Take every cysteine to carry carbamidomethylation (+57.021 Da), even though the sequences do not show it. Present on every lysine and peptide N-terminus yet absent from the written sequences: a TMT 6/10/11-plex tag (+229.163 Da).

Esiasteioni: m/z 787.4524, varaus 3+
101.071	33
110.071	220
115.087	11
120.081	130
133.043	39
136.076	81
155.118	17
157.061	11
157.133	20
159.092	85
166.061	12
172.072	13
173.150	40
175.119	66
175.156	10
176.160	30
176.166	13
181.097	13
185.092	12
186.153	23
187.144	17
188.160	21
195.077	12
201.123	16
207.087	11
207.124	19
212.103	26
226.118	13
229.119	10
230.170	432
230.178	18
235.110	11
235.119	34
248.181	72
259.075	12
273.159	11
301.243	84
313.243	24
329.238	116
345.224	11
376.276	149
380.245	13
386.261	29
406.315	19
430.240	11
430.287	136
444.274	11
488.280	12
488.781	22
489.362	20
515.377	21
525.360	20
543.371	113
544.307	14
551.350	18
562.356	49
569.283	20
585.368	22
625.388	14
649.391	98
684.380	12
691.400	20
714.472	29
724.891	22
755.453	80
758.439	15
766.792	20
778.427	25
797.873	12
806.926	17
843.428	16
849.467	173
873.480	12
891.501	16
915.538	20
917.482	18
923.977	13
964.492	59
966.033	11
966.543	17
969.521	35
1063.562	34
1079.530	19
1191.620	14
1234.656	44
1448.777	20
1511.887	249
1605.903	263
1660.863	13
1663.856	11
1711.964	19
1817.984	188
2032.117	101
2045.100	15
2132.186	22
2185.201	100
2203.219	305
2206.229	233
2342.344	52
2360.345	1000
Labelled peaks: 376.276 -> y1 | 562.356 -> y2 | 649.391 -> y3 | 778.427 -> y4 | 849.467 -> y5 | 964.492 -> y6 | 1063.562 -> y7 | 1191.620 -> y8 | 1605.903 -> y10 | 1817.984 -> y12 | 966.033 -> y13 2+ | 2032.117 -> y14 | 329.238 -> b1 | 430.287 -> b2 | 543.371 -> b3 | 755.453 -> b5 | 585.368 -> b7 2+ | 1511.887 -> b10 | 1711.964 -> b12 | 525.360 -> b3-H2O | 301.243 -> a1 | 515.377 -> a3 | 2360.345 -> prec | 101.071 -> Imm-Q | 159.092 -> Imm-W | 230.170 -> cleaved tag | 966.543 -> y13 2+ isotope
Possible peptides:
#1 VTLPDGKQVDAESWK - 0.99
Bond coverage: 12 of 14 | Protein's organism: Homo sapiens | Measured neutral mass: 2359.335 Da

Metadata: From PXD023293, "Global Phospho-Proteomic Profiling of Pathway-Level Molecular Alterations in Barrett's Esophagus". Material from Homo sapiens was analysed. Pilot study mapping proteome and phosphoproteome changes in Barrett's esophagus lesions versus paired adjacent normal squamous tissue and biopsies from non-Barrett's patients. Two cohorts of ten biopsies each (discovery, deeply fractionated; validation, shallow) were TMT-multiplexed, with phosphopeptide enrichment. Sample details: material: esophageal biopsy; multiplexed: Barrett's esophagus, paired adjacent normal and non-Barrett's control biopsies. Digestion was done with trypsin. Run on Q Exactive HF-X. Fragments with a clear isotope pattern were recalculated as singly charged ions.